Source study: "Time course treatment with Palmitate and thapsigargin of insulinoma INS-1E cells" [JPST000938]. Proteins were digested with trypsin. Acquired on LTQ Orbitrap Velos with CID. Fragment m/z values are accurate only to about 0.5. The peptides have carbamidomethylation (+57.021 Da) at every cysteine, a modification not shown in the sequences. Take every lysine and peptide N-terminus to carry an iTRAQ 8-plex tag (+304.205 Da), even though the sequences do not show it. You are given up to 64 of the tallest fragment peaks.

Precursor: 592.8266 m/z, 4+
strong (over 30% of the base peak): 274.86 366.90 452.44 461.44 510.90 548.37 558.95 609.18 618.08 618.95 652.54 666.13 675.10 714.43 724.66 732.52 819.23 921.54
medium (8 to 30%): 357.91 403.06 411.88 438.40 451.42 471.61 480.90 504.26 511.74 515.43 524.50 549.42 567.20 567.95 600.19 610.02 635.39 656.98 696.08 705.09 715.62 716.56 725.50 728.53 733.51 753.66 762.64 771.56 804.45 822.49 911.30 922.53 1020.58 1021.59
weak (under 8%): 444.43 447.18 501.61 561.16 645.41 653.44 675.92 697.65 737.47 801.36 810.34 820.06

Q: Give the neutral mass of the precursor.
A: Result 2367.277 Da; calc: (m/z − 1.00728) × 4.

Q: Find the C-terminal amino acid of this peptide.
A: Lysine, i.e. K.

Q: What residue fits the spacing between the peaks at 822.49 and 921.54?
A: Observed difference: 99.05. Matching residue: valine (V). Residue mass: 99.07.

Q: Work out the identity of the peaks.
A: y1 at 451.42 | y2 at 548.37 | y2 2+ at 274.86 | y3 at 635.39 | y4 at 732.52 | y4 2+ at 366.90 | y6 2+ at 480.90 | y7 2+ at 524.50 | y10 2+ at 675.10 | y11 2+ at 724.66 | b1 at 452.44 | b5 at 822.49 | b6 at 921.54 | b7 at 1020.58 | b9 2+ at 618.08 | b11 2+ at 705.09 | b12 2+ at 762.64 | b13 2+ at 819.23 | b15 2+ at 911.30 | b5-H2O at 804.45 | b10-H2O 2+ at 652.54 | b11-H2O 2+ at 696.08 | b12-H2O 2+ at 753.66 | y2 isotope at 549.42 | y4 isotope at 733.51 | b6 isotope at 922.53 | b7 isotope at 1021.59

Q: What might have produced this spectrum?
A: M(+15.99)GPDTVVITSSDLPSPK, 99%

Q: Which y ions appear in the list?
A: y1, y2, y3, y4, y6, y7, y10 and y11.